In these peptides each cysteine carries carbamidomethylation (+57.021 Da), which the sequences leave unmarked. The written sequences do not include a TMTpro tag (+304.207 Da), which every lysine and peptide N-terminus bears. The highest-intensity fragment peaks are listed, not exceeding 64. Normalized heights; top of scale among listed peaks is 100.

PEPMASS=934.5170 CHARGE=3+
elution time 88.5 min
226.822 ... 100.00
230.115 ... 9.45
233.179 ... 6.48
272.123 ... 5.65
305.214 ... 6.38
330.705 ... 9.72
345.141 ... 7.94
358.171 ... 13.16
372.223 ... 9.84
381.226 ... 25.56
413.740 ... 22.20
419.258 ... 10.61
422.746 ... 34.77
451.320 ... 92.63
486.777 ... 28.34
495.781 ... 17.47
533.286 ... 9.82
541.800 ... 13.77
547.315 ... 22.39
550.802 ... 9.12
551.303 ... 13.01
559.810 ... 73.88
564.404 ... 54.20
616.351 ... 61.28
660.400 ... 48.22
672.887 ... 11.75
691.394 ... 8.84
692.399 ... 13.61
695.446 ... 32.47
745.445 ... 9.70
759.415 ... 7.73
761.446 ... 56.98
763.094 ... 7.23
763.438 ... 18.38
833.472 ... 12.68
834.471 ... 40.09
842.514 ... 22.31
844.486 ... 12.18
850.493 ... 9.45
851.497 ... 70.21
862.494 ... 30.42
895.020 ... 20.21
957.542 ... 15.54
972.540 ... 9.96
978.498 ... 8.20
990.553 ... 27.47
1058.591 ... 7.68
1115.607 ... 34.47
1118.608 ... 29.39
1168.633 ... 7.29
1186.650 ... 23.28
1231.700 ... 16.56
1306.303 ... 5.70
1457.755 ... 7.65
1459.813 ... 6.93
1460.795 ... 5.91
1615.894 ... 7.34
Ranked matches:
1. NQLTTQQLIN[+0.9840]GVAGTDFMLK, probability 98%
Mods: deamidation on N10; Calculated monoisotopic mass: 2800.5290 Da; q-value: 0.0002; Neutral mass: 2800.529 Da; Residues whose order the peaks leave open: G11-V12
Labelled peaks:
230.115,internal TQ
272.123,internal N[+0.9840]GV
305.214,cleaved tag
345.141,internal AGTD
358.171,internal TQQ
419.258,b(1)
451.320,y(1)
547.315,b(2)
564.404,y(2)
660.400,b(3)
695.446,y(3)
761.446,b(4)
833.472,y(13)-H2O++
842.514,y(4)
844.486,b(5)-H2O
862.494,b(5)
957.542,y(5)
972.540,b(6)-H2O
990.553,b(6)
1058.591,y(6)
1115.607,y(7)
1118.608,b(7)
1168.633,y(8)-H2O
1186.650,y(8)
1231.700,b(8)
1457.755,y(11)
1459.813,b(10)
1615.894,b(12)

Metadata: Digestion: trypsin. The instrument in this experiment was Orbitrap Fusion Lumos.